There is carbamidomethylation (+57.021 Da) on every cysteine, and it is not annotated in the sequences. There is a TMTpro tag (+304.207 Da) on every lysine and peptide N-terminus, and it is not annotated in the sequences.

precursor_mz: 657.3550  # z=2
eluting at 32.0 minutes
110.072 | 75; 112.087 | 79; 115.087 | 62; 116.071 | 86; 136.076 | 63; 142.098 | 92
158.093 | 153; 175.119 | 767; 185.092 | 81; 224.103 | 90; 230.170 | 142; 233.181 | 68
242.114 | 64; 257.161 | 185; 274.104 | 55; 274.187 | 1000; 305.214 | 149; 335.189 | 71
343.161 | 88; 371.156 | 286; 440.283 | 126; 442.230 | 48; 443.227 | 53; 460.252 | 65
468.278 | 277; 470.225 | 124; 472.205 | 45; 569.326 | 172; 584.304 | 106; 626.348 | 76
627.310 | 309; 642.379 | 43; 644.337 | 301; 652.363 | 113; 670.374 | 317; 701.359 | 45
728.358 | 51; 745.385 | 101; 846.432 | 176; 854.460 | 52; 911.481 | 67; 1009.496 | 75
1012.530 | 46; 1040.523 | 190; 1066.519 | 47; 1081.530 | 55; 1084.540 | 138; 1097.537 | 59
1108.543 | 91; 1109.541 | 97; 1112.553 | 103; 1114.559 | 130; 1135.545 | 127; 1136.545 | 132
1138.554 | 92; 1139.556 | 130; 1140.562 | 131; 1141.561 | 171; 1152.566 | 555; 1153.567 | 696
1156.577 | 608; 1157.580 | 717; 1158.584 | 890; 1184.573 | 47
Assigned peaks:
y1	175.119
y2	274.187
y4	460.252
y6	644.337
y7	745.385
y8	846.432
b1	468.278
b2	569.326
b3	670.374
b5	854.460
b6	911.481
b7	1040.523
y1-NH3	158.093
y2-NH3	257.161
y4-NH3	443.227
y6-NH3	627.310
y7-NH3	728.358
b3-H2O	652.363
a1	440.283
a3	642.379
a7	1012.530
PSG-H2O internal	224.103
PSG internal	242.114
SGE internal	274.104
TPSG internal	343.161
PSGE internal	371.156
PSGEV internal	470.225
R-NH3 immonium	112.087
Y immonium	136.076
cleaved tag	305.214
Putative peptide: YTTPSGEVR
Chance of being right: 99%
PTMs: only the fixed ones
Molecular formula: C51[13C]7H93N13[15N]2O19
Error: +0.5 ppm
Share of listed intensity explained: 48%
Bonds covered: 7 of 8
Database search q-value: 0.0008
Observed mass: 1312.695 Da
Order not fixed by the main ion series: P4-S5

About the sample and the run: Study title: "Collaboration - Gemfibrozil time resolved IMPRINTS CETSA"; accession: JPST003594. Organism of origin: Homo sapiens. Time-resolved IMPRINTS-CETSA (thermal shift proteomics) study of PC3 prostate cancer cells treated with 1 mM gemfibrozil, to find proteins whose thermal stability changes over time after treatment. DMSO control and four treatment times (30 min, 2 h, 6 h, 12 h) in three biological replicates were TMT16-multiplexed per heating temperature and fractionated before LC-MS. Sample conditions: strain: PC3; fraction: 5. The proteins were cleaved with trypsin. Setup: Q Exactive, HCD.